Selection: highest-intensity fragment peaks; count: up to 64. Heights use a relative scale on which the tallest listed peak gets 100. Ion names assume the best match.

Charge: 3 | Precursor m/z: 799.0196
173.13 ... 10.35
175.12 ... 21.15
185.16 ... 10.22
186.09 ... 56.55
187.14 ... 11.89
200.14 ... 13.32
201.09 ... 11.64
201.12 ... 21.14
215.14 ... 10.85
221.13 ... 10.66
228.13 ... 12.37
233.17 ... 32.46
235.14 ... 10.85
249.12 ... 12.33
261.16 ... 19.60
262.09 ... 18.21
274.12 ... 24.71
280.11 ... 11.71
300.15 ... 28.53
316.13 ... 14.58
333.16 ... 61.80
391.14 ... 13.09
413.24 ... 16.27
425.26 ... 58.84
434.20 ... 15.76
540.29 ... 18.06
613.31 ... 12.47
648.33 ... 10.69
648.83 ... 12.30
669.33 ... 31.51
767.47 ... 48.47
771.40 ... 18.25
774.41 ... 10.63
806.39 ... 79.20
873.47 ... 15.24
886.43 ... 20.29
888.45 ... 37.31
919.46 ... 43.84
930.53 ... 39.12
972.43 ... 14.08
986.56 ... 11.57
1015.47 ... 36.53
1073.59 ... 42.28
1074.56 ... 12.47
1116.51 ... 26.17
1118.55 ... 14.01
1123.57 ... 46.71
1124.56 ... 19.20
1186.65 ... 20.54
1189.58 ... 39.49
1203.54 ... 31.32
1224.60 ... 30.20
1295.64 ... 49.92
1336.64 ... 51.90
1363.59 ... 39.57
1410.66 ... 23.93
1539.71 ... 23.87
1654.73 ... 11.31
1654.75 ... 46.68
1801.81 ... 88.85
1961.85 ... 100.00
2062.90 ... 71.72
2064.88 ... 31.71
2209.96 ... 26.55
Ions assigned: y1 (175.12), b2 (186.09), int FT-CO (221.13), int FI-CO (233.17), int FT (249.12), int FI (261.16), int TC[Carbamidomethyl] (262.09), b3-NH3 (316.13), b3 (333.16), y3 (425.26), b4 (434.20), y4 (540.29), y11 2+ (648.33), y5 (669.33), y6 (806.39), y7 (919.46), y16-H2O 2+ (972.43), y9 (1123.57), y10 (1224.60), y11 (1295.64), y12 (1410.66), y13 (1539.71), y14 (1654.75), y15 (1801.81), y16 (1961.85), y17 (2062.90), y18 (2209.96)
Candidate: NAFTC[Carbamidomethyl]FDEDATGFIHEDHLR
Confidence in the match: secure
Close rivals: none in contention
Modified residues: carbamidomethylation on C5
Share of listed intensity explained: 56%
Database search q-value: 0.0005
Source protein: Uncharacterized protein isoform X1 (myl9a, A0AC58IJP4)
Taxon: Danio rerio
Measured neutral mass: 2394.037 Da
Stretches of unproven order: N1-A2, G12-F13, H18-L19

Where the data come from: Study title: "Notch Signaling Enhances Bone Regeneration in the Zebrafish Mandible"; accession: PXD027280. Taxon: Danio rerio. Sample conditions: material: regenerating mandible tissue. Proteolytic enzyme: trypsin. MS instrument: Q Exactive HF. Where isotope peaks gave a fragment's charge, it was converted to its singly charged m/z.